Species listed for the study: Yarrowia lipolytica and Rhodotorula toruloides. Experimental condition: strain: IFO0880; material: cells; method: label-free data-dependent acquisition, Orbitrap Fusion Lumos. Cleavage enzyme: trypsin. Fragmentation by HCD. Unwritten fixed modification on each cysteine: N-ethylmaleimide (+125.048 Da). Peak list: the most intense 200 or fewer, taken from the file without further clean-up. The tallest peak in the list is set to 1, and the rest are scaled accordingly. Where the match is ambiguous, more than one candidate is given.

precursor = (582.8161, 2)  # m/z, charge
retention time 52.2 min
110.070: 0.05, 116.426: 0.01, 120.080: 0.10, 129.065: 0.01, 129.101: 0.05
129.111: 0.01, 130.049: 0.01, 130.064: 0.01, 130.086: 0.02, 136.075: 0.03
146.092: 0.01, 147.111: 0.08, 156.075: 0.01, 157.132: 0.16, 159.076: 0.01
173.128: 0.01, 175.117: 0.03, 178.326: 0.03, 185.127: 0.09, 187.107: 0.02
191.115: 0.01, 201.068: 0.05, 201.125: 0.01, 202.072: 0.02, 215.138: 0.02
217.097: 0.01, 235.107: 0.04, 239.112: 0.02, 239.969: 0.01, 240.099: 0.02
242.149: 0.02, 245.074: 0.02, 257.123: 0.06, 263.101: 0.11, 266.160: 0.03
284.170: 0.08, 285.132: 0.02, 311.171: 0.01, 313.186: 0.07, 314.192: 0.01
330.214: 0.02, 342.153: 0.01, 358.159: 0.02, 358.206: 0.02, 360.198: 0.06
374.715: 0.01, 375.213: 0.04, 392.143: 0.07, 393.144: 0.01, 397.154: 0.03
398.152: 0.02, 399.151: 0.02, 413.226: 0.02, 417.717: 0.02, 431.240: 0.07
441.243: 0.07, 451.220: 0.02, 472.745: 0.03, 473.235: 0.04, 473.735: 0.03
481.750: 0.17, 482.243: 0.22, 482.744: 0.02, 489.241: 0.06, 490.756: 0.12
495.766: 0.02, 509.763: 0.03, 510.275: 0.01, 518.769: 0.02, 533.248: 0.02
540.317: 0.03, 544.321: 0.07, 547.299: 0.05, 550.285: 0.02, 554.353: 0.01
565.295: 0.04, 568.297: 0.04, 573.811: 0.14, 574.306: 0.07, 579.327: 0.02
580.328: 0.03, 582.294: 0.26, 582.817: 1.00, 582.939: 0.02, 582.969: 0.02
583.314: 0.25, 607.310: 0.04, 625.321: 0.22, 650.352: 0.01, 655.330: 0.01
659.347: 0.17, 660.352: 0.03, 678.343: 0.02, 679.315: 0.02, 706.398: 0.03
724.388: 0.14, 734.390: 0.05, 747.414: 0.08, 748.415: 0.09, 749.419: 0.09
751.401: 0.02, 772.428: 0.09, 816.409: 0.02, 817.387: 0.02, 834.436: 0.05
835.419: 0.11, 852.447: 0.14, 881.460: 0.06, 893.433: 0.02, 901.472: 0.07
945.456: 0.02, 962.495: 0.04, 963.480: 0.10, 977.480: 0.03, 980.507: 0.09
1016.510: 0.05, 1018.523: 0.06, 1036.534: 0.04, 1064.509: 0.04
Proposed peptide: ALQQVGHFHK (confidence 0.99)
Modified residues: none; Elemental formula: C53H81N17O13; Precursor mass error: -2.0 ppm; Bonds covered: 9 of 9; Termini: one end was not made by the enzyme; Residues whose order the peaks leave open: none
Fragment ions:
ion	m/z
immonium H	110.070
immonium F	120.080
y1-H2O+	129.101
y1-NH3+	130.086
y1+	147.111
a2+	157.132
b2+	185.127
int. LQ	242.149
int. QQ	257.123
y2-H2O+	266.160
y2+	284.170
int. HF	285.132
b3+	313.186
b3+ M+1	314.192
int. GHF	342.153
y3-H2O+	413.226
y3+	431.240
b4+	441.243
y8-NH3++	482.243
y8-NH3++ M+1	482.744
y8++	490.756
b9++	509.763
b5+	540.317
y9++	547.299
y4-H2O+	550.285
y4+	568.297
precursor-H2O++	573.811
precursor-NH3++	574.306
b6-H2O+	579.327
precursor++	582.817
precursor++ M+1	583.314
y5+	625.321
a7+	706.398
y6+	724.388
b7+	734.390
y7-NH3+	835.419
y7+	852.447
b8+	881.460
y8-NH3+	963.480
y8+	980.507
b9+	1018.523